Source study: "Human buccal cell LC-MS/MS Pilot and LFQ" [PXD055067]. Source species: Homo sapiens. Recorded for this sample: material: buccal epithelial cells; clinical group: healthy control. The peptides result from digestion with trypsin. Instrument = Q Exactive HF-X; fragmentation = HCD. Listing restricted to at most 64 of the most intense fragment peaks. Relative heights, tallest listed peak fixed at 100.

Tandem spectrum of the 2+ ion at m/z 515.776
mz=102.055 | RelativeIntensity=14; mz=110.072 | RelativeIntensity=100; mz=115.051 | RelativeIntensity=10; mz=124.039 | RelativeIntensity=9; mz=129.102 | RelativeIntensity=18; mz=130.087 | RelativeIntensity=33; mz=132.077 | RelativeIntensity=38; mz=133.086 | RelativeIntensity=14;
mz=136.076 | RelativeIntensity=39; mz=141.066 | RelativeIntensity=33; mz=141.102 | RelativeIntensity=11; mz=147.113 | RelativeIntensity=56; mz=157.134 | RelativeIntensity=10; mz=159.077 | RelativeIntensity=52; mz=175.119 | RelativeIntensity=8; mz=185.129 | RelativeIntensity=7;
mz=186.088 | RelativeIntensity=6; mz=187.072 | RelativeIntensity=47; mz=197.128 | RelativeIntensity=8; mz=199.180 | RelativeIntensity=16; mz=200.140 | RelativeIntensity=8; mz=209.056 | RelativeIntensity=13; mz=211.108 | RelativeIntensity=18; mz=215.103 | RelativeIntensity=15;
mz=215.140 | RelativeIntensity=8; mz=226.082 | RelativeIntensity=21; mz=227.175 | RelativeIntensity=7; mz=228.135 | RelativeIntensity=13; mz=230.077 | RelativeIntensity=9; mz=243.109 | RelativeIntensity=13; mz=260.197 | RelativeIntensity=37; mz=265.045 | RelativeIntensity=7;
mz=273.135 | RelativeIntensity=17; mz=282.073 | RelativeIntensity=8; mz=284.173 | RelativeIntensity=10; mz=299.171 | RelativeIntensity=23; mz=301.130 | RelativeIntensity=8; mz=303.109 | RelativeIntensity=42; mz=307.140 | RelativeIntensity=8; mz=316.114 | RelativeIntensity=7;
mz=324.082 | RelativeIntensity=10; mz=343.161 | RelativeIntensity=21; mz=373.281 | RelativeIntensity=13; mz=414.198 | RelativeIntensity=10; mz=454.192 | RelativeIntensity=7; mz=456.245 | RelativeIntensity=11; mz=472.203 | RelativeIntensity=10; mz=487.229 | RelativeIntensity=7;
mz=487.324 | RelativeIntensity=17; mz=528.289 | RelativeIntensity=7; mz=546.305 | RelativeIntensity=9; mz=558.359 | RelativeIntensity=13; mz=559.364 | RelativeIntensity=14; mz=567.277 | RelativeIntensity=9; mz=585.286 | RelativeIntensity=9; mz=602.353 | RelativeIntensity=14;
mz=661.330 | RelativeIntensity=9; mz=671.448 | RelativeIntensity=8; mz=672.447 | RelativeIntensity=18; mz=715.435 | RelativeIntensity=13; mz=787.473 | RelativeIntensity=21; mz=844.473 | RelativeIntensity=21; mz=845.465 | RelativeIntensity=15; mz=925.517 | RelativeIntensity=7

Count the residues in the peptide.
A total of 9 residues.

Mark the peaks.
y(1) = 147.113, y(2) = 260.197, y(3) = 373.281, y(4) = 487.324, y(5) = 602.353, y(6) = 715.435, y(7) = 844.473, b(2) = 187.072, b(3) = 316.114, y(1)-H2O = 129.102, y(1)-NH3 = 130.087, a(2) = 159.077, int(LDN) = 343.161, int(LDNL) = 456.245, int(ELDN) = 472.203, E immonium = 102.055

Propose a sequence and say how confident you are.
GEELDNLIK
Estimated confidence: very high

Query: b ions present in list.
b2 and b3.

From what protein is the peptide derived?
Sciellin (SCEL, O95171), residues 251 to 259.

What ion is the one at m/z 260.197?
mz=260.197; ion=y(2); description=the last 2 residues (IK), charge 1+